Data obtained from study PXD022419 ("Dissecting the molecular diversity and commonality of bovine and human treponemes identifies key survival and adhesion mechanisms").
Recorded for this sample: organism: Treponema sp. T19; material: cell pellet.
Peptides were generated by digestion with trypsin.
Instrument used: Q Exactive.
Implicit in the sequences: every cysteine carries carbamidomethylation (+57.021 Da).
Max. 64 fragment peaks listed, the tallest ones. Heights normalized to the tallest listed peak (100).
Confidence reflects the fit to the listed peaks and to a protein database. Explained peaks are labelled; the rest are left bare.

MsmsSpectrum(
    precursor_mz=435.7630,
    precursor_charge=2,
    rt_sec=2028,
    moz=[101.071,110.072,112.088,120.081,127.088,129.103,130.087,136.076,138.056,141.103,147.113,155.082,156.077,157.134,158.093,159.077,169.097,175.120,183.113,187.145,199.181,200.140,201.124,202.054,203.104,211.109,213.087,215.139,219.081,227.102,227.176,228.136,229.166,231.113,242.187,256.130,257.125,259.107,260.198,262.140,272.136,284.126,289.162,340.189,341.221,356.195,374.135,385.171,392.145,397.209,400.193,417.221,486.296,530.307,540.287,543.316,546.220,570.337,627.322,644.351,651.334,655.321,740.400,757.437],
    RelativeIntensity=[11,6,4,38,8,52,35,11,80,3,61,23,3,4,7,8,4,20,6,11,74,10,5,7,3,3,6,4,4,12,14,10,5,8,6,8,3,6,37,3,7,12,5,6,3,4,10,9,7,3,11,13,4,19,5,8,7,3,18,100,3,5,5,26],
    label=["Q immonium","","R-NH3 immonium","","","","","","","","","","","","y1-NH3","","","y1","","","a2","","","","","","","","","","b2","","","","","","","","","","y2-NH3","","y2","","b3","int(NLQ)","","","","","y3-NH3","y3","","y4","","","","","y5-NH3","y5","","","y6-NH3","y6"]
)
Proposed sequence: LLNLQNR [99%]
Mods: none
Chemical formula: C37H67N13O11
Error: +3.6 ppm
Explained intensity: 37%
Cleavages seen: 6 of 6
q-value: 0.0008
From protein: Flavodoxin-like domain-containing protein (HMPREF9195_02255, A0AA87NNE1)
Precursor neutral mass: 869.511 Da